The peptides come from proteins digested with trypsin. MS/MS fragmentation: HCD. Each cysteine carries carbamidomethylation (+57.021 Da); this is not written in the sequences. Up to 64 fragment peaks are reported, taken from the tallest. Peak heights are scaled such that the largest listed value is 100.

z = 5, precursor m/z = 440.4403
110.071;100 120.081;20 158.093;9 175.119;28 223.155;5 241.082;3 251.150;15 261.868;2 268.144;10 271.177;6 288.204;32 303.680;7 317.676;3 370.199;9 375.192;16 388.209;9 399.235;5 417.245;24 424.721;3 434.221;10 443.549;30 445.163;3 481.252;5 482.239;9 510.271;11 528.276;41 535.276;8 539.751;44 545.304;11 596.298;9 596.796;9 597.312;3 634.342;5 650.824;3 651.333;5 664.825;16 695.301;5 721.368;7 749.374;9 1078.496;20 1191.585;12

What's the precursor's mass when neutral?
M = (m/z − 1.00728) × 5 = 2197.165 Da.

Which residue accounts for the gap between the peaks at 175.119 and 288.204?
The separation is 113.085, consistent with leucine or isoleucine (L/I) at residue mass 113.084.

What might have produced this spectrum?
HLHFVDVDDLHIIVQELR
Assignment confidence: 0.99

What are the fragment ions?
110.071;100 [Imm-H] 120.081;20 [Imm-F] 158.093;9 [y1-NH3] 175.119;28 [y1] 223.155;5 [a2] 241.082;3 [n/a] 251.150;15 [b2] 261.868;2 [n/a] 268.144;10 [b4++] 271.177;6 [y2-NH3] 288.204;32 [y2] 303.680;7 [n/a] 317.676;3 [b5++] 370.199;9 [b3-H2O] 375.192;16 [b6++] 388.209;9 [b3] 399.235;5 [y3-H2O] 417.245;24 [y3] 424.721;3 [b7++] 434.221;10 [n/a] 443.549;30 [b11+++] 445.163;3 [n/a] 481.252;5 [b12+++] 482.239;9 [b8++] 510.271;11 [n/a] 528.276;41 [y4-NH3] 535.276;8 [b4] 539.751;44 [b9++] 545.304;11 [y4] 596.298;9 [b10++] 596.796;9 [b10++ isotope] 597.312;3 [n/a] 634.342;5 [b5] 650.824;3 [n/a] 651.333;5 [n/a] 664.825;16 [b11++] 695.301;5 [n/a] 721.368;7 [b12++] 749.374;9 [b6] 1078.496;20 [b9] 1191.585;12 [b10]

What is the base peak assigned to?
The signal at m/z 110.071 corresponds to Imm-H, namely the immonium ion of histidine.

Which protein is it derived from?
von Willebrand factor A domain-containing protein 1 (VWA1, Q6PCB0), residues 189 to 206.